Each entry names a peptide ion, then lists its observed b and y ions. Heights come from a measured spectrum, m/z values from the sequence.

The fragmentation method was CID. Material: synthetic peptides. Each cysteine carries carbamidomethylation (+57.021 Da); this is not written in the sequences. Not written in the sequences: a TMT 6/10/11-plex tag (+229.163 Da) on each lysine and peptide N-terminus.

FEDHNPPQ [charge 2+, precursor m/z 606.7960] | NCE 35
244.1292 (17) y2
341.1819 (77) y3
436.7086 (16) b5++
455.2249 (7) y4
485.2350 (19) b6++
506.2812 (2) b2
533.7614 (4) b7++
592.2838 (3) y5
621.3082 (7) b3
707.3107 (1) y6
758.3671 (16) b4
872.4100 (100) b5
969.4628 (3) b6

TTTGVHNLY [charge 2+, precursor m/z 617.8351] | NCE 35
409.2082 (1) y3
413.7346 (20) b6++
452.7298 (2) y8++
470.7561 (94) b7++
527.2982 (100) b8++
533.3132 (1) b3
546.2671 (6) y4
590.3347 (8) b4
689.4031 (19) b5
826.4620 (11) b6

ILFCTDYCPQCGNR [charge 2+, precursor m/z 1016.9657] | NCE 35
343.2543 (18) b1
346.1833 (1) y3
456.3383 (22) b2
506.2140 (3) y4
603.4067 (17) b3
715.7659 (2) y11++
731.3253 (30) y6
763.4374 (10) b4
864.4851 (6) b5
891.3560 (16) y7
979.5120 (76) b6
1054.4193 (100) y8
1142.5753 (16) b7
1169.4463 (24) y9
1270.4939 (17) y10
1302.6060 (29) b8
1430.5245 (24) y11
1527.7173 (5) b10
1577.5930 (27) y12
1687.7480 (1) b11
1690.6770 (29) y13
1858.8124 (4) b13

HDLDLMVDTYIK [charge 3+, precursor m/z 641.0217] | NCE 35
355.6872 (1) b4++
376.2757 (40) y1
377.2390 (7) y4++
412.2292 (7) b5++
477.7495 (23) b6++
484.2867 (1) y6++
489.3598 (100) y2
527.2836 (22) b7++
584.7971 (16) b8++
595.3401 (1) b3
652.4232 (15) y3
710.3671 (2) b4
716.8526 (70) b10++
753.4708 (6) y4
773.3947 (56) b11++
823.4511 (6) b5
868.4977 (9) y5
954.4916 (10) b6
967.5662 (1) y6
1053.5601 (9) b7

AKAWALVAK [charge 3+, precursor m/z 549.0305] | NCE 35
273.6943 (1) y3++
301.2073 (2) b1
329.7362 (7) b2++
365.2548 (17) b3++
376.2757 (29) y1
447.3128 (53) y2
458.2945 (44) b4++
458.7945 (24) y6++
493.8130 (100) b5++
494.3131 (41) y7++
546.3813 (1) y3
599.8893 (59) b7++
635.4078 (12) b8++
658.4652 (2) b2
659.4653 (28) y4
672.9420 (8) y8++
729.5023 (3) b3
730.5024 (21) y5
915.5817 (2) b4
916.5817 (5) y6
986.6188 (3) b5
987.6189 (3) y7
1099.7029 (2) b6
1198.7712 (1) b7

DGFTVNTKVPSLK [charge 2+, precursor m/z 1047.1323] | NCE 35
345.1971 (13) b1
376.2757 (36) y1
402.2186 (3) b2
489.3598 (18) y2
549.2870 (8) b3
565.3891 (2) y6++
576.3918 (35) y3
615.9129 (6) y7++
650.3347 (12) b4
661.3795 (11) b8++
672.9344 (11) y8++
673.4446 (83) y4
710.9136 (8) b9++
722.4686 (6) y9++
749.4031 (9) b5
759.4401 (3) b10++
772.5130 (22) y5
802.9561 (6) b11++
846.5267 (4) y11++
859.4981 (6) b12++
863.4460 (10) b6
875.0374 (100) y12++
964.4937 (7) b7
1129.7709 (10) y6
1230.8186 (11) y7
1321.7516 (28) b8
1344.8615 (18) y8
1420.8201 (46) b9
1443.9299 (6) y9
1517.8728 (6) b10
1544.9775 (4) y10
1604.9048 (2) b11
1692.0460 (1) y11
1717.9889 (7) b12
1749.0675 (9) y12

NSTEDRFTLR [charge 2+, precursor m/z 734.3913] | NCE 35
288.2030 (2) y2
344.2131 (10) b1
346.7137 (3) y5++
389.2507 (3) y3
431.2452 (4) b2
466.7354 (2) b6++
519.2723 (3) y8++
532.2928 (5) b3
536.3191 (28) y4
540.2696 (2) b7++
562.7884 (4) y9++
590.7935 (4) b8++
647.3354 (43) b9++
661.3354 (27) b4
692.4202 (63) y5
776.3624 (100) b5
807.4471 (9) y6
932.4635 (4) b6
1037.5375 (1) y8
1079.5319 (2) b7
1124.5695 (3) y9
1180.5796 (1) b8
1293.6637 (13) b9